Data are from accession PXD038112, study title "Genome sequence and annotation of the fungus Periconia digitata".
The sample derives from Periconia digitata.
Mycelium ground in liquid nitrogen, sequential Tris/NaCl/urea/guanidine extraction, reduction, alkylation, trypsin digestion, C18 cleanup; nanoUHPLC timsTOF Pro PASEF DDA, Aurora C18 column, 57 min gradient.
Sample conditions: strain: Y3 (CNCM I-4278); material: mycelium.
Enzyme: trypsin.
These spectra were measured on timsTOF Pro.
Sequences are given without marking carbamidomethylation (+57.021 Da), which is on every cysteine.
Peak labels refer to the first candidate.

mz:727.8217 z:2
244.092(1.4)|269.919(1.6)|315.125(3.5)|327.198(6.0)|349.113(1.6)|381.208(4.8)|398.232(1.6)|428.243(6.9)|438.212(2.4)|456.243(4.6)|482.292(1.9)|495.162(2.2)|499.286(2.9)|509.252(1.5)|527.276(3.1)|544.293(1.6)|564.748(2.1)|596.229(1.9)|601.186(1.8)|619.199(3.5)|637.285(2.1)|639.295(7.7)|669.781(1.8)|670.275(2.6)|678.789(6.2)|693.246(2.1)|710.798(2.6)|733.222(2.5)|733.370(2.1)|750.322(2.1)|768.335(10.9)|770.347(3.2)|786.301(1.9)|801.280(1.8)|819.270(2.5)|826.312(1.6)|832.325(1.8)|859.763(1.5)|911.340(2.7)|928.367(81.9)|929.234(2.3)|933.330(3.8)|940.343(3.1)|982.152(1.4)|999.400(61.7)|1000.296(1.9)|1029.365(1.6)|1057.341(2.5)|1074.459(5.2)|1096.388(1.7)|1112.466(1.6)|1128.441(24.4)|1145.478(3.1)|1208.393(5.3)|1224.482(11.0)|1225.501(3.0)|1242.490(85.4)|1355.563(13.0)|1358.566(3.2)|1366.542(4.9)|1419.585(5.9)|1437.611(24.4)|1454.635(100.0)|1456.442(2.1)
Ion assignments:
| m/z | ion |
|---|---|
| 381.208 | y3 +AYK |
| 639.295 | y5 +EE |
| 768.335 | y6 +E |
| 928.367 | y7 +C |
| 999.400 | y8 +A |
| 1128.441 | y9 +E |
| 1242.490 | y10 +N |
| 1355.563 | y11 +L |
| 327.198 | b3 +VLN |
| 456.243 | b4 +E |
| 527.276 | b5 +A |
| 1145.478 | b10 |
| 750.322 | y6-H2O |
| 911.340 | y7-NH3 |
| 1224.482 | y10-H2O |
| 669.781 | y11-NH3++ |
| 670.275 | b6-NH3 |
| 499.286 | a5 |
| 1454.635 | parent |
| 244.092 | int. NE |
| 315.125 | int. NEA |
Best hit: VLNEACEEEAYK
Match probability: 99%
Elemental formula: C61H95N15O24S | Monoisotopic mass: 1453.6395 Da | Mass error: -7.3 ppm | Cleavages seen: 9 of 11 | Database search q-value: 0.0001 | Source protein: 40S ribosomal protein S12 (PDIGIT_LOCUS6139, A0A9W4UF03) | Protein's organism: Periconia digitata | Measured neutral mass: 1453.629 Da | Termini: one end was not made by the enzyme